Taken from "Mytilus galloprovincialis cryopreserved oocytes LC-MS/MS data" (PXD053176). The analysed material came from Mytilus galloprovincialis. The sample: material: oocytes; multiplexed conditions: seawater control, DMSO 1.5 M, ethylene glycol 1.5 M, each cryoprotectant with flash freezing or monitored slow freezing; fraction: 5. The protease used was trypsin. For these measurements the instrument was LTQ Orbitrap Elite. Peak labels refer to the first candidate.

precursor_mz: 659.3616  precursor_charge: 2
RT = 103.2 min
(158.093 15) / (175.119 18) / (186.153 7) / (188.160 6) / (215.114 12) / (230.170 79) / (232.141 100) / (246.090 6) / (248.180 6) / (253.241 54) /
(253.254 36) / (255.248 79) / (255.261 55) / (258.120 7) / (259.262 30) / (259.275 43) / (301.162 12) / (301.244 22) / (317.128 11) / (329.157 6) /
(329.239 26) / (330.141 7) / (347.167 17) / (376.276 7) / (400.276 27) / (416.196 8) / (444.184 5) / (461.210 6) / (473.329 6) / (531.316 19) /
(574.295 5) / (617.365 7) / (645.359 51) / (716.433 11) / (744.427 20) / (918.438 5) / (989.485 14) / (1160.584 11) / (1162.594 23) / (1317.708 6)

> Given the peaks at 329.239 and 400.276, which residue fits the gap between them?
The observed gap, 71.037, agrees with the residue mass of alanine (A), 71.037.

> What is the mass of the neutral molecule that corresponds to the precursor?
It comes to 1316.709 Da, via (m/z − 1.00728) × 2.

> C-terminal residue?
Residue: arginine (R).

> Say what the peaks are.
175.119  y1 +R
232.141  y2 +G
347.167  y3 +N[Deamidated]
461.210  y4 +N
574.295  y5 +L
918.438  y8 +MNV
989.485  y9 +A
329.239  b1 +[TMT6plex]-V
400.276  b2 +A
531.316  b3 +M
645.359  b4 +N
744.427  b5 +V
158.093  y1-NH3
215.114  y2-NH3
329.157  y3-H2O
330.141  y3-NH3
444.184  y4-NH3
301.244  a1
617.365  a4
716.433  a5
1317.708  precursor
246.090  internal MN
317.128  internal AMN
416.196  internal AMNV
230.170  intact tag

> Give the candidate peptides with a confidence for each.
[TMT6plex]-VAMNVLNN[Deamidated]GR
Probability correct: 0.99

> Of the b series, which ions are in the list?
b1, b2, b3, b4 and b5.

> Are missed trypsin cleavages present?
The peptide contains none.

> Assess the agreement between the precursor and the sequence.
The mass error is +1.0 ppm, as the calculated m/z is 659.3610.